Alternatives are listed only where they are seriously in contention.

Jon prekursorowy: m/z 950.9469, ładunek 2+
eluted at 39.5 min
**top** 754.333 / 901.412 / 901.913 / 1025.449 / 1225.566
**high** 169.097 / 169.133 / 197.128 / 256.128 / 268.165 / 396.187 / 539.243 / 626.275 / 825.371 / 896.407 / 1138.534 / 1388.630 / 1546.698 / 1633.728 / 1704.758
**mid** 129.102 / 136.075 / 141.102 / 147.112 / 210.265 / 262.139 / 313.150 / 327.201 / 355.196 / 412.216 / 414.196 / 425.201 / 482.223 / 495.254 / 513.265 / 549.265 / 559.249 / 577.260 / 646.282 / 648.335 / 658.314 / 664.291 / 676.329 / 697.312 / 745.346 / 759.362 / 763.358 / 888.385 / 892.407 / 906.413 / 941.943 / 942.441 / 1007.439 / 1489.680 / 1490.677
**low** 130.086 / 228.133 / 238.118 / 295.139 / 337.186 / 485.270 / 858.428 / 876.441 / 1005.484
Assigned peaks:
y1-H2O 129.102
y1-NH3 130.086
Y immonium 136.075
int. PA-CO 141.102
y1 147.112
int. PA 169.097
a2 169.133
b2 197.128
int. PAS-H2O 238.118
int. PAS 256.128
y2 262.139
b3 268.165
int. PASG 313.150
a4 327.201
b4-H2O 337.186
b4 355.196
b5 412.216
int. PASGT 414.196
y3 425.201
y4 482.223
a6 485.270
b6-H2O 495.254
b6 513.265
y5 539.243
int. PASGTY 577.260
y6 626.275
a7 648.335
b7-H2O 658.314
b7 676.329
y7 697.312
y15^2+ 745.346
y8 754.333
b8 763.358
y9 825.371
b9-H2O 858.428
b9 876.441
y19-H2O^2+ 892.407
y10 896.407
y19^2+ 901.412
y19^2+ M+1 901.913
precursor-H2O^2+ 941.943
precursor-NH3^2+ 942.441
b10 1005.484
y11-H2O 1007.439
y11 1025.449
y12 1138.534
y13 1225.566
y14 1388.630
y15 1489.680
y15 M+1 1490.677
y16 1546.698
y17 1633.728
y18 1704.758
Assignment: VPASGTYSIEAAGASGGYDK
ID confidence: secure, 99%
Modifications: none; Formula: C82H125N21O31; Monoisotopic mass: 1899.8850 Da; Mass error: -3.0 ppm; Precursor neutral mass: 1899.879 Da; Order not fixed by the main ion series: none

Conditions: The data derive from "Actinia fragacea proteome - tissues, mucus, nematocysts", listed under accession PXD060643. Sample origin: Actinia fragacea. Experimental condition: material: nematocysts; extract: SDT buffer protein extract, trypsin digest. Proteolysis was carried out with trypsin. Instrument | Q Exactive HF.